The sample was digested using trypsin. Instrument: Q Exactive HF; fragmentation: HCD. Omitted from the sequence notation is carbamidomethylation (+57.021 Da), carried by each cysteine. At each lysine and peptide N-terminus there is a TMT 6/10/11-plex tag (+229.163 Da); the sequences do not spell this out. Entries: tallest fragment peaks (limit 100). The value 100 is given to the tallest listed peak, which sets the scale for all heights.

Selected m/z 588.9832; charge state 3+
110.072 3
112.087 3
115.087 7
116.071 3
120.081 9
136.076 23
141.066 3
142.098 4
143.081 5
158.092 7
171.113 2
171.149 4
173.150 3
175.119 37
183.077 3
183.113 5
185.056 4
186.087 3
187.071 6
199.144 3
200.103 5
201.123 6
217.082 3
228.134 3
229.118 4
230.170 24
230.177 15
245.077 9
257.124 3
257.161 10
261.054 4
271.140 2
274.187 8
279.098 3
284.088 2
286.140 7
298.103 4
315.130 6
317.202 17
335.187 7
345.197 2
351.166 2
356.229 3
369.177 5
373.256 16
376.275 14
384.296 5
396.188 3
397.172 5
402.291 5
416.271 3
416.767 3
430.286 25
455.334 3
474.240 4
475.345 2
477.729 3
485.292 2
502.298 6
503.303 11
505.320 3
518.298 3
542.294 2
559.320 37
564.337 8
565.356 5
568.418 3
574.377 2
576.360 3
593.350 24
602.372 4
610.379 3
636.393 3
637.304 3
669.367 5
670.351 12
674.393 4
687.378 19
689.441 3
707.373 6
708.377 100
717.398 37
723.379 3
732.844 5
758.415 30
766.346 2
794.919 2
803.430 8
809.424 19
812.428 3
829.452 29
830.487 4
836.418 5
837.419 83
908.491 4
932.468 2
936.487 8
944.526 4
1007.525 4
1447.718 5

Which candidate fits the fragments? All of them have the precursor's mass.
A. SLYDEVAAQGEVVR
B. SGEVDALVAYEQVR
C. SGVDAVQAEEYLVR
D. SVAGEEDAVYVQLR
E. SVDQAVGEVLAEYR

Answer: A

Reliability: 99%
Annotated peaks: immonium R-NH3 = 112.087 | int AA-CO = 115.087 | immonium Y = 136.076 | int AA = 143.081 | y1-NH3 = 158.092 | int VA = 171.113 | int VV-CO = 171.149 | y1 = 175.119 | int QG = 186.087 | int GE = 187.071 | int VV = 199.144 | int AQ = 200.103 | int EV-CO = 201.123 | int DE-CO = 217.082 | int EV = 229.118 | intact tag = 230.170 | int DE = 245.077 | int AQG = 257.124 | y2-NH3 = 257.161 | int AAQ = 271.140 | y2 = 274.187 | int YD = 279.098 | int GEV = 286.140 | int QGE = 315.130 | b1 = 317.202 | y6-H2O 2+ = 335.187 | y3-NH3 = 356.229 | y3 = 373.256 | a2 = 402.291 | b2 = 430.286 | y4 = 502.298 | y5-NH3 = 542.294 | y5 = 559.320 | a3 = 565.356 | b3 = 593.350 | y6-H2O = 669.367 | y6-NH3 = 670.351 | y6 = 687.378 | b4 = 708.377 | y7 = 758.415 | a5 = 809.424 | y8-NH3 = 812.428 | y8 = 829.452 | b5 = 837.419 | a6 = 908.491 | b6 = 936.487 | b7 = 1007.525